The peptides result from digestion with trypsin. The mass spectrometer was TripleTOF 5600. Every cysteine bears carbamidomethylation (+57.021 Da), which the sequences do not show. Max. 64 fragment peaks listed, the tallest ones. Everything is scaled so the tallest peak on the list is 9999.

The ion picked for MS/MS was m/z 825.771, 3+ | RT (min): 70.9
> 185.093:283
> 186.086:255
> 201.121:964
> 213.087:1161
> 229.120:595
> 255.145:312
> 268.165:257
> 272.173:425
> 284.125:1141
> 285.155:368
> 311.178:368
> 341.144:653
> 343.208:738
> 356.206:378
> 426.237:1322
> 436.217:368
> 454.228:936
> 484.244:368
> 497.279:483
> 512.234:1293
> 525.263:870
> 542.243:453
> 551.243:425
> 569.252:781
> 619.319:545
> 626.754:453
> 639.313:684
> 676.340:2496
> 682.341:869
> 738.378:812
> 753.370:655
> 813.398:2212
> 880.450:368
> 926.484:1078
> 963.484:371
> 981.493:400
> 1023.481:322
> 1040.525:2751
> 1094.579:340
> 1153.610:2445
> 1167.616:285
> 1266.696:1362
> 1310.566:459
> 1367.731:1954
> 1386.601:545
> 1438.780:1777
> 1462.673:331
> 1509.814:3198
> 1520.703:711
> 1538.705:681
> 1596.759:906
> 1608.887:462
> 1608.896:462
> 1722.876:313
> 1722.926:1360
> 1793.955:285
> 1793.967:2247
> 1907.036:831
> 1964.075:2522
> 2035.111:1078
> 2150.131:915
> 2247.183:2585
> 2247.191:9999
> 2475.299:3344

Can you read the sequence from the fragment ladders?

Precursor: m/z 825.771; charge: 3+; neutral mass: 2474.291 Da.

y ladder as read from the C-terminus, with water plus a proton (19.018) as the base:
y2 272.173: +253.155 = a gap (could be P + R, in either order)
y3 343.208: +71.035 = A
y5 619.319: +276.111 = a gap (could be E + F, in either order)
y6 676.340: +57.021 = G
y7 813.398: +137.058 = H
y8 926.484: +113.086 = L/I
y9 1040.525: +114.041 = N
y10 1153.610: +113.085 = L/I
y11 1266.696: +113.086 = L/I
y12 1367.731: +101.035 = T
y13 1438.780: +71.049 = A
y14 1509.814: +71.034 = A
y15 1608.887: +99.073 = V
y16 1722.926: +114.039 = N
y17 1793.967: +71.041 = A
y18 1907.036: +113.069 = L/I
y19 1964.075: +57.039 = G
y20 2035.111: +71.036 = A
y21 2150.131: +115.020 = D
y22 2247.191: +97.060 = P
Difference between MH+ and the last y ion: 228.11 = a gap (could be D + L/I, or E + V, or M + P, in either order)

From a start of one proton (1.007), the b ions read from the N-terminal end:
b2 229.120: +228.113 = a gap (could be D + L/I, or E + V, or M + P, in either order)
b? 512.234: +283.114 = a gap (could be P + W, in either order)
b? 569.252: +57.018 = G
b? 682.341: +113.089 = L/I
b? 753.370: +71.029 = A

That gives <228.113>PDAGLANVAATLLNLHG<276.111>A<253.155>; these steps do not settle the rest. Mass does not tell L from I, so L stands for either.

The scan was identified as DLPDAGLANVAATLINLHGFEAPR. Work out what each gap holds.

DL accounts for the 228.113 gap (calc. 228.111).
FE accounts for the 276.111 gap (calc. 276.111).
PR accounts for the 253.155 gap (calc. 253.154).
Whole peptide: calculated 2474.292 Da, measured 2474.291.

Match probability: 99%
Peak identities:
mz,ion
185.093,internal-PD-CO
186.086,internal-AN
201.121,a2
213.087,internal-PD
229.120,b2
255.145,y2-NH3
272.173,y2
284.125,internal-PDA
285.155,internal-ANV
341.144,internal-PDAG
343.208,y3
454.228,internal-PDAGL
512.234,b5
525.263,internal-PDAGLA
551.243,b6-H2O
569.252,b6
619.319,y5
676.340,y6
682.341,b7
753.370,b8
813.398,y7
926.484,y8
1040.525,y9
1153.610,y10
1266.696,y11
1367.731,y12
1438.780,y13
1509.814,y14
1608.887,y15
1722.926,y16
1793.967,y17
1907.036,y18
1964.075,y19
2035.111,y20
2150.131,y21
2247.191,y22
2475.299,prec